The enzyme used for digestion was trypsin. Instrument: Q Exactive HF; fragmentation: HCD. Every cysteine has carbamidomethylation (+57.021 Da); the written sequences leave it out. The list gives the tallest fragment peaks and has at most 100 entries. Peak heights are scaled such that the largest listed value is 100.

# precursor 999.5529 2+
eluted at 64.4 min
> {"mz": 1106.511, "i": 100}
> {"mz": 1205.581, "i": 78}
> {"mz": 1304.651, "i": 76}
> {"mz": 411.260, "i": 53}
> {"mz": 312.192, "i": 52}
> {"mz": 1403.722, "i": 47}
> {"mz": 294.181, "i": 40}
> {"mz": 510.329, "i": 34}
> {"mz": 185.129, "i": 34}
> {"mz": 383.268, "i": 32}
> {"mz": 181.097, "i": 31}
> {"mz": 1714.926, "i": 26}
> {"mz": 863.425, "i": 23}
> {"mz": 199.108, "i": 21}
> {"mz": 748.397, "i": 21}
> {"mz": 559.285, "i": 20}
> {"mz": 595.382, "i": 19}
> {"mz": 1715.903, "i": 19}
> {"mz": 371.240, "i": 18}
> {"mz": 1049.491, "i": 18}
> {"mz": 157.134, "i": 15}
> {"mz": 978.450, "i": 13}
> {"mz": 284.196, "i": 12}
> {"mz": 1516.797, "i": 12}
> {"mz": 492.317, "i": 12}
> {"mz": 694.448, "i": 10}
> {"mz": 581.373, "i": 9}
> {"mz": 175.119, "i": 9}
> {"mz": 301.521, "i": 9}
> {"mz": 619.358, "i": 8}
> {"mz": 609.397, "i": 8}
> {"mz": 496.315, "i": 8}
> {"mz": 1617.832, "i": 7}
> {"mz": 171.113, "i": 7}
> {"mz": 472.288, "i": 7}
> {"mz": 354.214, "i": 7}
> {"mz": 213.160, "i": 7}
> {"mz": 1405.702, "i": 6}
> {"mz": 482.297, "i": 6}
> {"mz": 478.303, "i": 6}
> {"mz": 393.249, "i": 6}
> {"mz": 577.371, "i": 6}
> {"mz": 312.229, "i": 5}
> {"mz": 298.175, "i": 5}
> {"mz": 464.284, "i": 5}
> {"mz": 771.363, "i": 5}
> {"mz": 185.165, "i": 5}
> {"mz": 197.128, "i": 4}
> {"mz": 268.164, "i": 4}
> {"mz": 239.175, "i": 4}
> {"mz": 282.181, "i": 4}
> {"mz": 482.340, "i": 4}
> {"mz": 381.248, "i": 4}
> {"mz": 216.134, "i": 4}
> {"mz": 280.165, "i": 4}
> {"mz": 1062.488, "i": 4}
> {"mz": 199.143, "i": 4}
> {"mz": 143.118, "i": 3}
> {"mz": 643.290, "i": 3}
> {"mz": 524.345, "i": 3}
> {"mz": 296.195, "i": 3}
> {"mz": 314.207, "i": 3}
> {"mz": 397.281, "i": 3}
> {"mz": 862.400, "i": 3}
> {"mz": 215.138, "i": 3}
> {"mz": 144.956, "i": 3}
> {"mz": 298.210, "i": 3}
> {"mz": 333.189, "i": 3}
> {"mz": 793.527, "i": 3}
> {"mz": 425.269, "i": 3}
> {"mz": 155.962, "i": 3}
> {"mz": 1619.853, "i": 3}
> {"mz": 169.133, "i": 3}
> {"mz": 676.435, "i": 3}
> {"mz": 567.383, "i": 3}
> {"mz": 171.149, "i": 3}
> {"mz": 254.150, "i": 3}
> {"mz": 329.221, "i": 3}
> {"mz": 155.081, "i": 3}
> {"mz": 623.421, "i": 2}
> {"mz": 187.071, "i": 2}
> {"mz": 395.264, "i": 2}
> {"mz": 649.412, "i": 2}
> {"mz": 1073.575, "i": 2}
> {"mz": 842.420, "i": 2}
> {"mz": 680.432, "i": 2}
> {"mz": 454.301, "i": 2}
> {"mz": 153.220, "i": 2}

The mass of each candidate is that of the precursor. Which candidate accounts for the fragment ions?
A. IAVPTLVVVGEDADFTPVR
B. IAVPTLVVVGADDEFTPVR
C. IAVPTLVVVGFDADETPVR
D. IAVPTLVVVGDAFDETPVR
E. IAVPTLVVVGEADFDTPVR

Candidate B, IAVPTLVVVGADDEFTPVR.

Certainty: near certain
Fragment assignments: 143.118: int AV-28, 157.134: a2, 169.133: int VP-28, 171.113: int AV, 171.149: int VV-28, 175.119: y1, 181.097: int PT-18, 185.129: b2, 185.165: int LV-28, 187.071: int AD, 197.128: int VP, 199.108: int PT, 199.143: int VV, 213.160: int LV, 215.138: int TL, 268.164: int AVP, 280.165: int VPT-18, 284.196: b3, 294.181: int PTL-18, 296.195: int TLV-18, 298.175: int VPT, 298.210: int VVV, 312.192: int PTL, 312.229: int LVV, 314.207: int TLV, 354.214: y3-17, 371.240: y3, 381.248: b4, 411.260: int VPTL, 454.301: a5, 464.284: b5-18, 472.288: y4, 482.297: b5, 510.329: int PTLVV, 567.383: a6, 577.371: b6-18, 595.382: b6, 609.397: int PTLVVV, 619.358: y5, 676.435: b7-18, 694.448: b7, 748.397: y6, 793.527: b8, 863.425: y7, 978.450: y8, 1049.491: y9, 1106.511: y10, 1205.581: y11, 1304.651: y12, 1403.722: y13, 1516.797: y14, 1617.832: y15